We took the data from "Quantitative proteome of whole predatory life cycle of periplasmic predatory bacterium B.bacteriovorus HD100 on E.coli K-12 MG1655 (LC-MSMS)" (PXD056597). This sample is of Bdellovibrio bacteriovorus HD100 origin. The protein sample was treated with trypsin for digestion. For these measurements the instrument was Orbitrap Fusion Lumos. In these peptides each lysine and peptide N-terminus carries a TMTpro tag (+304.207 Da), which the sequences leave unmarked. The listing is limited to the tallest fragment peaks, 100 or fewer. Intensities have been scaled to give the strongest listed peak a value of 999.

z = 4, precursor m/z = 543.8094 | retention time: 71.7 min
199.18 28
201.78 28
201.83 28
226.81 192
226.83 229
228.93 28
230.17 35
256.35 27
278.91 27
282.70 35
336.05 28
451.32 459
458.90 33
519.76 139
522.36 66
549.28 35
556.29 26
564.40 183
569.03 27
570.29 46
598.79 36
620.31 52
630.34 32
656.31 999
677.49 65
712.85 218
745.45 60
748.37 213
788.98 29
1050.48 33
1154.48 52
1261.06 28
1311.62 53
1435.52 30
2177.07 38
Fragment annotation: 451.32 y1 | 564.40 y2 | 282.70 y2++ | 677.49 y3 | 519.76 b6++ | 570.29 b7++ | 598.79 b8++ | 1311.62 b9 | 656.31 b9++ | 712.85 b10++ | 748.37 b11++ | 630.34 b3-NH3
ID: RGEEFDTGDIALIK
Conf.: firm, 99%
Other candidates: none in contention
Modified residues: only the fixed ones
Chemical formula: C84[13C]14H160N20[15N]4O30
Precursor mass error: +0.1 ppm
Explained intensity: 68%
Cleavages seen: 8 of 13
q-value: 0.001
Source protein: Secreted trypsin-like serine protease (Bd3481, Q6MHQ9)
Protein's organism: Bdellovibrio bacteriovorus
Neutral mass: 2171.208 Da
Residues the ladder does not order: R1-D6